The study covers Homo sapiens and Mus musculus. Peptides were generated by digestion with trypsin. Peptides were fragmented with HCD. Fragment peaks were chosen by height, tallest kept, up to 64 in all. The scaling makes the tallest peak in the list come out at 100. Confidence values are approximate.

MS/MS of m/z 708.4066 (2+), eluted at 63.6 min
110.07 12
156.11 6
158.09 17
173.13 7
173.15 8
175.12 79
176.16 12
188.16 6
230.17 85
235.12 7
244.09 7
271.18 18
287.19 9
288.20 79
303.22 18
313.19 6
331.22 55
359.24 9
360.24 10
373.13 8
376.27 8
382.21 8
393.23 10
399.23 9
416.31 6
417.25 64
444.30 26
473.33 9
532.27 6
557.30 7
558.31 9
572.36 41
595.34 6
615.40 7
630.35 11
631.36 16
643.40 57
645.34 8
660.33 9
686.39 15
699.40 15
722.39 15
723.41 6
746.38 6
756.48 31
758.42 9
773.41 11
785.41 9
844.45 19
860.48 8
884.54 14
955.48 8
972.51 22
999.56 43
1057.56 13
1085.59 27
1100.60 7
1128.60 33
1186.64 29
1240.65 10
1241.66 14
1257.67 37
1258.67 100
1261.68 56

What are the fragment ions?
175.12: y1
288.20: y2
417.25: y3
532.27: y4
660.33: y5
773.41: y6
844.45: y7
972.51: y8
1085.59: y9
331.22: b1
444.30: b2
572.36: b3
643.40: b4
756.48: b5
884.54: b6
999.56: b7
1128.60: b8
158.09: y1-NH3
271.18: y2-NH3
399.23: y3-H2O
955.48: y8-NH3
303.22: a1
416.31: a2
615.40: a4
699.40: precursor-H2O²⁺
244.09: int(QD)
313.19: int(IQA)
373.13: int(QDE)
230.17: intact tag

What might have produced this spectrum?
[TMT6plex]-TIQALQDELR 99%

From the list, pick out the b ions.
b1, b2, b3, b4, b5, b6, b7 and b8.

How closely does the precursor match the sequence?
From the calculated m/z, 708.4064, an error of +0.3 ppm follows.

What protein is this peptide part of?
ERC protein 2 (ERC2, O15083, Homo sapiens), residues 224 to 233 (not unique: other genes encoding it, 3).

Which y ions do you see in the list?
y1, y2, y3, y4, y5, y6, y7, y8 and y9.